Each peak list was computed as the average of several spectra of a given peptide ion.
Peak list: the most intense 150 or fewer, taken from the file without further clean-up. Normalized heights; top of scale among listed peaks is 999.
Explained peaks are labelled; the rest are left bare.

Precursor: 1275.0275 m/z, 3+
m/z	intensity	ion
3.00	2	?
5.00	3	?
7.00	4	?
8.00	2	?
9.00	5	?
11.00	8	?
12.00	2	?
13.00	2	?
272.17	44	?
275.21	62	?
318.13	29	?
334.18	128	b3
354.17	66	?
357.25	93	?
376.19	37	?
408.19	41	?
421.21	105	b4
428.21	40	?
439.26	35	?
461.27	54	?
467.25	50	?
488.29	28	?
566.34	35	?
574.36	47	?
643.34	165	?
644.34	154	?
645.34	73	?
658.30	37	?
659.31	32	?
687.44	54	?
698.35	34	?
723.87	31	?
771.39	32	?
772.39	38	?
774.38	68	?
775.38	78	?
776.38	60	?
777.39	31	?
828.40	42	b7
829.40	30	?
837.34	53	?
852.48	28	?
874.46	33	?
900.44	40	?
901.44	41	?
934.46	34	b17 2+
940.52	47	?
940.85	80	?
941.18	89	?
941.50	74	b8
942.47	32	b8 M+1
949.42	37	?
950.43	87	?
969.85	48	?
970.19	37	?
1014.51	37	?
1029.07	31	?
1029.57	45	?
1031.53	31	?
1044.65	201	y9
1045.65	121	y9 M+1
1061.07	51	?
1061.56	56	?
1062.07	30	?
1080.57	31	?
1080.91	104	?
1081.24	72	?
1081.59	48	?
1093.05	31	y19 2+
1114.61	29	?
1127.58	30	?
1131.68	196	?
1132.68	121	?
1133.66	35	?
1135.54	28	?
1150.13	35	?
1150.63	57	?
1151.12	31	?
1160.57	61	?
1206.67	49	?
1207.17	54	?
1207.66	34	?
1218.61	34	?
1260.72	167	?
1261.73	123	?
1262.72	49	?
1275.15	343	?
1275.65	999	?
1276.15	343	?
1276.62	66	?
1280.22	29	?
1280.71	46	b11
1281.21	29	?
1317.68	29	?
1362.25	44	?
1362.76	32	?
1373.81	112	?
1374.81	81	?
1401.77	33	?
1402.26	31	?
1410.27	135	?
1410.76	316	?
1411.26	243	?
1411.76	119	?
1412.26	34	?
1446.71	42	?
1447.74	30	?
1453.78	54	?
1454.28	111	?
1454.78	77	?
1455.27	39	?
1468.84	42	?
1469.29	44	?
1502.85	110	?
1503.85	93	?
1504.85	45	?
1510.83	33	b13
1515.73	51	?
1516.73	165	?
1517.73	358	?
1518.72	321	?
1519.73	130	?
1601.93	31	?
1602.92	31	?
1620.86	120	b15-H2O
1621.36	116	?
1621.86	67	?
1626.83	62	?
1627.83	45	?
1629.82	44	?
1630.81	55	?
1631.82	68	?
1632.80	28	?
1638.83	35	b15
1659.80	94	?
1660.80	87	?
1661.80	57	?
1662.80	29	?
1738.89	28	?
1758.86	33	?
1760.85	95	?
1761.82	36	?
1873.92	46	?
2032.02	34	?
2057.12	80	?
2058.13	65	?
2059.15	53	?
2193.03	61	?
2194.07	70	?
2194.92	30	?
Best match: GYLSPYFINKPETGAVELESPFILLADKKISNIR - 60%

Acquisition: Taxon: Escherichia coli. For these spectra the fragmentation method was HCD. Expect fragment mass errors of up to 0.5 m/z.